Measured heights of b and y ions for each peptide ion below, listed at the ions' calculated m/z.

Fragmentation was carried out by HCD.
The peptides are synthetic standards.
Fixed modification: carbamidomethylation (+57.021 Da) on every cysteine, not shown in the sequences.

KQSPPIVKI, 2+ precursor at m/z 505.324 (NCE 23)
132.102 [4] y1
257.161 [6] b2
260.197 [40] y2
269.653 [2] b5²⁺
344.193 [11] b3
359.265 [11] y3
375.729 [3] b7²⁺
439.777 [9] b8²⁺
441.276 [4] y8²⁺
569.402 [2] y5
651.382 [30] b6
666.455 [18] y6
750.451 [100] b7
753.487 [44] y7
878.546 [5] b8
881.545 [37] y8

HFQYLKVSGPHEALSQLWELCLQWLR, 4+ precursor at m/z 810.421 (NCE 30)
175.119 [32] y1
285.135 [35] b2
288.203 [24] y2
358.216 [2] y5²⁺
413.193 [9] b3
438.231 [5] y6²⁺
474.282 [50] y3
494.773 [5] y7²⁺
498.921 [9] b13³⁺
536.616 [7] b14³⁺
565.626 [6] b15³⁺
576.257 [8] b4
602.341 [56] y4
608.313 [12] b16³⁺
646.007 [5] b17³⁺
647.838 [2] b11²⁺
652.334 [2] y9²⁺
689.341 [13] b5
708.034 [11] b18³⁺
712.359 [8] b12²⁺
715.425 [54] y5
747.878 [16] b13²⁺
751.048 [11] b19³⁺
804.420 [25] b14²⁺
817.436 [6] b6
847.936 [18] b15²⁺
875.456 [100] y6
911.965 [67] b16²⁺
916.504 [5] b7
922.467 [2] b23³⁺
968.507 [76] b17²⁺
984.494 [5] b24³⁺
988.540 [72] y7
1003.536 [7] b8
1061.547 [19] b18²⁺
1117.582 [59] y8
1118.570 [41] y18²⁺
1126.068 [15] b19²⁺
1182.610 [2] b20²⁺
1303.662 [20] y9

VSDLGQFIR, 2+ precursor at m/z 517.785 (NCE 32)
175.119 [16] y1
187.108 [28] b2
288.203 [6] y2
302.135 [39] b3
367.221 [3] y6²⁺
415.219 [2] b4
435.271 [14] y3
563.330 [12] y4
620.352 [100] y5
733.436 [44] y6
848.462 [65] y7
935.495 [68] y8

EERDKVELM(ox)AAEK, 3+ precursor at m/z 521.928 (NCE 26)
147.113 [75] y1
259.092 [3] b2
276.155 [15] y2
329.661 [2] b5²⁺
339.678 [12] y6²⁺
347.193 [14] y3
379.196 [80] b6²⁺
404.199 [5] y7²⁺
415.194 [7] b3
418.230 [33] y4
443.717 [50] b7²⁺
453.734 [24] y8²⁺
500.259 [33] b8²⁺
517.781 [13] y9²⁺
530.221 [16] b4
565.265 [52] y5
573.777 [15] b9²⁺
575.295 [3] y10²⁺
609.295 [29] b10²⁺
644.814 [41] b11²⁺
653.345 [3] y11²⁺
658.315 [59] b5
678.349 [71] y6
709.335 [100] b12²⁺
757.384 [20] b6
807.392 [77] y7
886.427 [10] b7
906.460 [8] y8
999.511 [6] b8

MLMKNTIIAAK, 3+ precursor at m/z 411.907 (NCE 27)
145.097 [2] y3²⁺
147.113 [26] y1
201.639 [4] y4²⁺
218.150 [30] y2
245.132 [20] b2
289.187 [42] y3
360.183 [6] b6²⁺
376.172 [3] b3
402.271 [100] y4
429.774 [25] y8²⁺
495.294 [40] y9²⁺
504.267 [2] b4
515.355 [11] y5
544.304 [2] b10²⁺
551.836 [35] y10²⁺
616.403 [10] y6
618.310 [5] b5
719.358 [39] b6
730.446 [39] y7
832.442 [6] b7
858.541 [17] y8
989.581 [2] y9

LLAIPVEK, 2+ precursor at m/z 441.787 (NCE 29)
147.113 [2] y1
227.175 [30] b2
276.155 [13] y2
298.213 [13] b3
375.224 [2] y3
472.277 [100] y4
585.361 [15] y5
656.398 [86] y6
769.482 [21] y7

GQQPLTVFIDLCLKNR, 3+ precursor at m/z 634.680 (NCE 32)
175.119 [11] y1
186.087 [73] b2
289.162 [9] y2
314.146 [21] b3
345.689 [2] y5²⁺
402.231 [11] y6²⁺
417.257 [10] y3
459.745 [6] y7²⁺
516.287 [10] y8²⁺
530.341 [14] y4
589.821 [42] y9²⁺
625.330 [1] b6
639.355 [19] y10²⁺
689.879 [41] y11²⁺
690.372 [42] y5
724.399 [1] b7
746.421 [16] y12²⁺
794.948 [100] y13²⁺
803.456 [24] y6
858.977 [5] y14²⁺
918.483 [42] y7
1031.567 [30] y8
1178.635 [49] y9
1277.703 [13] y10
1378.751 [13] y11
1491.835 [3] y12

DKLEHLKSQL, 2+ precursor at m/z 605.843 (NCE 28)
132.102 [33] y1
244.129 [70] b2
260.160 [23] y2
347.193 [30] y3
357.213 [37] b3
363.219 [10] y6²⁺
432.751 [17] b7²⁺
475.287 [80] y4
484.282 [20] y8²⁺
486.256 [47] b4
548.330 [83] y9²⁺
623.315 [60] b5
725.430 [100] y6
736.399 [97] b6
854.473 [70] y7
864.494 [57] b7
951.526 [23] b8
967.557 [73] y8

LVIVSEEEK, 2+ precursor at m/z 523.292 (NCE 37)
147.113 [10] y1
213.160 [92] b2
276.155 [20] y2
326.244 [12] b3
405.198 [17] y3
534.241 [13] y4
621.273 [82] y5
720.341 [67] y6
833.425 [100] y7
932.494 [11] y8

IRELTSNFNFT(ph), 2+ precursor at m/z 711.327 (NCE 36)
200.032 [12] y1
270.192 [10] b2
347.100 [40] y2
399.235 [16] b3
481.259 [11] b8²⁺
512.319 [23] b4
611.814 [7] b10²⁺
613.367 [37] b5
700.399 [16] b6
814.442 [100] b7
961.510 [40] b8
1075.553 [77] b9

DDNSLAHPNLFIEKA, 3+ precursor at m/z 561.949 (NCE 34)
218.150 [100] y2
230.642 [3] y4²⁺
231.061 [98] b2
304.176 [9] y5²⁺
345.104 [17] b3
347.193 [36] y3
432.136 [14] b4
460.277 [28] y4
466.266 [26] y8²⁺
534.795 [26] y9²⁺
570.314 [26] y10²⁺
607.345 [17] y5
626.856 [16] y11²⁺
670.372 [24] y12²⁺
720.429 [5] y6
727.394 [19] y13²⁺
784.907 [2] y14²⁺
834.472 [5] y7
931.525 [47] y8
1068.584 [5] y9
1139.621 [3] y10

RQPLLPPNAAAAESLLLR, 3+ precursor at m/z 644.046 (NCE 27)
175.119 [5] y1
285.167 [2] b2
288.203 [7] y2
304.698 [2] b5²⁺
353.224 [11] b6²⁺
401.287 [8] y3
401.750 [3] b7²⁺
436.764 [1] y8²⁺
458.772 [12] b8²⁺
472.282 [1] y9²⁺
494.290 [57] b9²⁺
495.304 [10] b4
514.371 [6] y4
529.809 [28] b10²⁺
565.327 [26] b11²⁺
600.846 [10] b12²⁺
601.403 [20] y5
608.388 [100] b5
613.349 [3] y12²⁺
661.875 [61] y13²⁺
665.367 [4] b13²⁺
705.441 [2] b6
708.883 [3] b14²⁺
730.446 [27] y6
765.425 [2] b15²⁺
801.483 [38] y7
802.493 [15] b7
821.967 [2] b16²⁺
872.520 [40] y8
916.536 [5] b8
943.557 [18] y9
987.573 [5] b9
1014.594 [5] y10
1058.611 [3] b10
1128.637 [3] y11
1129.648 [3] b11
1225.690 [6] y12
1322.743 [2] y13